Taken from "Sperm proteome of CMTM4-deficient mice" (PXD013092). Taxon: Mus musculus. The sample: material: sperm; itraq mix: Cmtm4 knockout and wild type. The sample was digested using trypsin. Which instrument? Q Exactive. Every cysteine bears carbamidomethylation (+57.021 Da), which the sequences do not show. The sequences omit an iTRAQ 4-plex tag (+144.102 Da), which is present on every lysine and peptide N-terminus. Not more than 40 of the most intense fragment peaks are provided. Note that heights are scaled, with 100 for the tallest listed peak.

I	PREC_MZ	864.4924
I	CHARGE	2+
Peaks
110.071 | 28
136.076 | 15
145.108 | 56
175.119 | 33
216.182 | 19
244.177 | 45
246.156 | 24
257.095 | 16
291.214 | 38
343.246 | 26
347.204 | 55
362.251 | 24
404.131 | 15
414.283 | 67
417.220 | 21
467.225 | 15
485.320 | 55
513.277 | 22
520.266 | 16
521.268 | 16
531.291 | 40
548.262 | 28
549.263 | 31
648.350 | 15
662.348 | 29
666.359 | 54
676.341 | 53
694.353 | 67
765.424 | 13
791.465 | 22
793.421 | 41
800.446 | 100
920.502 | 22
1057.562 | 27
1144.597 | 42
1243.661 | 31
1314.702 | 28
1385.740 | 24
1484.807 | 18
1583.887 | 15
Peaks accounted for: 175.12 y1 +R, 791.47 y7, 920.50 y8 +E, 1057.56 y9 +H, 1144.60 y10 +S, 1243.66 y11 +V, 1314.70 y12 +A, 1385.74 y13 +A, 1484.81 y14 +V, 244.18 b1 +V, 343.25 b2 +V, 414.28 b3 +A, 485.32 b4 +A, 548.26 y5-NH3, 216.18 a1, 467.23 int(SHEL), 110.07 Imm-H, 145.11 intact tag
Possible sequences:
* VVAAVSHELITSTTR [near certain, 99%]
Chemical formula: C72[13C]3H130N21[15N]O24
Calculated mass: 1726.9699 Da
Precursor mass error: +0.2 ppm
Intensity explained: 45%
Protein match: Huntingtin (Htt, P42859)